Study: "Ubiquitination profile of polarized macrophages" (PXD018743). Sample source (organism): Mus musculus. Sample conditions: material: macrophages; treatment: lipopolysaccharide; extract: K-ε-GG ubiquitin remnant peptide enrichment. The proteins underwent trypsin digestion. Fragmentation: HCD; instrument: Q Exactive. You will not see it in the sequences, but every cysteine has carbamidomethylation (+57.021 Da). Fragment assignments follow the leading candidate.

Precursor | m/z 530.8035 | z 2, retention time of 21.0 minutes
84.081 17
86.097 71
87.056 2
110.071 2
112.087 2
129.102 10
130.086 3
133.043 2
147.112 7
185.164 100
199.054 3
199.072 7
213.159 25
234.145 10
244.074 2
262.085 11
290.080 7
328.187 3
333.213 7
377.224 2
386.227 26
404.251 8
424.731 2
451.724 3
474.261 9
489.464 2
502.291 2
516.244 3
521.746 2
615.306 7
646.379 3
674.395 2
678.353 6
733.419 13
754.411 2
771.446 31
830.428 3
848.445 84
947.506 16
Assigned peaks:
| m/z | ion |
|---|---|
| 147.112 | y_1 |
| 234.145 | y_2 |
| 333.213 | y_3 |
| 404.251 | y_4 |
| 733.419 | y_6 |
| 848.445 | y_7 |
| 424.731 | y_7^2 |
| 947.506 | y_8 |
| 474.261 | y_8^2 |
| 213.159 | b_2 |
| 328.187 | b_3 |
| 129.102 | y_1-H2O |
| 130.086 | y_1-NH3 |
| 830.428 | y_7-H2O |
| 185.164 | a_2 |
| 516.244 | internal DSK(gg)A |
| 84.081 | imm(K-NH3) |
| 86.097 | imm(L/I) |
Best candidate: LVDSK(gg)AVSK, very strong
Precursor error: +0.0 ppm | Explained intensity: 76% | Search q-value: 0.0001 | Observed mass: 1059.592 Da | Stretches of unproven order: S4-K5